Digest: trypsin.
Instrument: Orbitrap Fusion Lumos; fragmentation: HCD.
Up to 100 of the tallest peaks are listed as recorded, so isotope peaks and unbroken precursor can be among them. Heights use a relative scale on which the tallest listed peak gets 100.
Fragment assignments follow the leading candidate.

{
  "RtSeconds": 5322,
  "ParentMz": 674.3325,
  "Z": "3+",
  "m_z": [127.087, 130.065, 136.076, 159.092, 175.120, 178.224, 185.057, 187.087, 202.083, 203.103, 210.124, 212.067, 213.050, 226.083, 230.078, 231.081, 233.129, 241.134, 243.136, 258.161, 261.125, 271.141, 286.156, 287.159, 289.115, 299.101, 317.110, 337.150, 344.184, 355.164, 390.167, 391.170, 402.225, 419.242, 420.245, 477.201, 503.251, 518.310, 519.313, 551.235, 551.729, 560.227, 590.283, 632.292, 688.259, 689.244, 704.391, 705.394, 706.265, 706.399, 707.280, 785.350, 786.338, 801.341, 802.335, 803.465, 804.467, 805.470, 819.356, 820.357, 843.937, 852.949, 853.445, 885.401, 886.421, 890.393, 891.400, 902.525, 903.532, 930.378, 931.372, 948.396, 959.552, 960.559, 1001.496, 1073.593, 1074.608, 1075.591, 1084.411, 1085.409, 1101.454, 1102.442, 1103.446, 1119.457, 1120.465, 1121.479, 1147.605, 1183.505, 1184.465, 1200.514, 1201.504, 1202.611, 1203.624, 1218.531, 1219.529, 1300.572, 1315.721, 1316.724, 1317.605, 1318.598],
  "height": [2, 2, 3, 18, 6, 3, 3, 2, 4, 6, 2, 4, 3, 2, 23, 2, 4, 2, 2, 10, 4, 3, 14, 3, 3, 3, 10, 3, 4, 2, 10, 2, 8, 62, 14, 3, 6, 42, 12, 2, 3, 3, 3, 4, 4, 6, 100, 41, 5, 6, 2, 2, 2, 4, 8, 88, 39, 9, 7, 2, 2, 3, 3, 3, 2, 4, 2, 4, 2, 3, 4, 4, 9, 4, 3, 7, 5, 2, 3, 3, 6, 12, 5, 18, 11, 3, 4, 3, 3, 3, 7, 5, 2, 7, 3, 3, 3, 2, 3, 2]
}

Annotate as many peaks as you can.
y1 +R at 175.120 | y3 +PF at 419.242 | y3^2 at 210.124 | y4 +V at 518.310 | y5 +W at 704.391 | y6 +V at 803.465 | y7 +V at 902.525 | y8 +G at 959.552 | y9 +N at 1073.593 | y11 +IE at 1315.721 | y14^2 +PYE at 852.949 | b2 +DN at 230.078 | b3 +S at 317.110 | b6 +PYE at 706.265 | b7 +I at 819.356 | b8 +E at 948.396 | b10 +NG at 1119.457 | b11 +V at 1218.531 | b12 +V at 1317.605 | y5-17^2 at 344.184 | y14-18^2 at 843.937 | b2-18 at 212.067 | b2-17 at 213.050 | b3-18 at 299.101 | b6-18 at 688.259 | b6-17 at 689.244 | b7-18 at 801.341 | b7-17 at 802.335 | b8-18 at 930.378 | b8-17 at 931.372 | b10-18 at 1101.454 | b10-17 at 1102.442 | b11-18 at 1200.514 | b11-17 at 1201.504 | b12-17 at 1300.572 | a2 at 202.083 | a3 at 289.115 | internal PY-28 at 233.129 | internal EI at 243.136 | internal VW-28 at 258.161 | internal PY at 261.125 | internal NGV at 271.141 | internal VW at 286.156 | internal PYE at 390.167 | internal SPYE at 477.201 | internal PYEI at 503.251 | internal PYEIE at 632.292 | immonium Y at 136.076 | immonium W at 159.092 | b2 13C at 231.081 | internal VW 13C at 287.159 | internal PYE 13C at 391.170 | y3 13C at 420.245 | y4 13C at 519.313 | y5 13C at 705.394 | y5 13C2 at 706.399 | y6 13C at 804.467 | y6 13C2 at 805.470 | b7 13C at 820.357 | y14^2 13C at 853.445 | y7 13C at 903.532 | y8 13C at 960.559 | b10-17 13C at 1103.446 | b10 13C at 1120.465 | b11 13C at 1219.529 | y11 13C at 1316.724 | b12 13C at 1318.598

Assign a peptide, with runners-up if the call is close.
DNSPYEIENGVVWVPFR
Chance of being right: 99%
Other candidates: nothing close

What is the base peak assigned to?
m/z 704.391 is identified as y5, representing the last 5 residues (WVPFR), charge 1+.

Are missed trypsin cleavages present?
The peptide contains none.